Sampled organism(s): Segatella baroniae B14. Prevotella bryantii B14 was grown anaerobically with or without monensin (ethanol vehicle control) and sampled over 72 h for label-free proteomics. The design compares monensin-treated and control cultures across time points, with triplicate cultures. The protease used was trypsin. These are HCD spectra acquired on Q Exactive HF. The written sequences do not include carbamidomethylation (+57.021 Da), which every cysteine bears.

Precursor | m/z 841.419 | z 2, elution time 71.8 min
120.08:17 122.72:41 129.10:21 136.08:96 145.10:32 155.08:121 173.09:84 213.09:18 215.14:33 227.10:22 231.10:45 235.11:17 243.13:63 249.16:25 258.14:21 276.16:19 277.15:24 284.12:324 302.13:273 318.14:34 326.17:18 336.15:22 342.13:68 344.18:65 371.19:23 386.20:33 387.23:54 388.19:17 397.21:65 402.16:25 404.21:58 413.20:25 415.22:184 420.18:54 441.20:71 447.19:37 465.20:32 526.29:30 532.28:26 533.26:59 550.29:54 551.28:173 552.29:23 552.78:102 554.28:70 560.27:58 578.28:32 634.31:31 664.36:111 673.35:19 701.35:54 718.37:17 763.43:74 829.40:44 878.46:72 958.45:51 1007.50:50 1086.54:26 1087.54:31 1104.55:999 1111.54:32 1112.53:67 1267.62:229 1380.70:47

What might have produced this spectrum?
ATELYPEDVLFQEK
Assignment confidence: 99%

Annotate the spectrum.
- 120.08: immonium F
- 129.10: y1-H2O
- 136.08: immonium Y
- 145.10: a2
- 155.08: b2-H2O
- 173.09: b2
- 213.09: TE-H2O internal
- 215.14: EL-CO internal
- 227.10: PE internal
- 231.10: TE internal
- 243.13: EL internal
- 249.16: LY-CO internal
- 258.14: y2-H2O
- 276.16: y2
- 277.15: LY internal
- 284.12: b3-H2O
- 302.13: b3
- 326.17: TEL-H2O internal
- 342.13: PED internal
- 344.18: TEL internal
- 386.20: y3-H2O
- 397.21: b4-H2O
- 404.21: y3
- 415.22: b4
- 441.20: PEDV internal
- 550.29: a5
- 551.28: y4
- 552.78: y9++
- 554.28: PEDVL internal
- 560.27: b5-H2O
- 578.28: b5
- 634.31: y10++
- 664.36: y5
- 701.35: PEDVLF internal
- 763.43: y6
- 878.46: y7
- 1007.50: y8
- 1086.54: y9-H2O
- 1087.54: y9-NH3
- 1104.55: y9
- 1267.62: y10
- 1380.70: y11

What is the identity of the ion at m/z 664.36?
That's y5 at m/z 664.36, in other words the last 5 residues (LFQEK), charge 1+.

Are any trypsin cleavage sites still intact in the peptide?
None.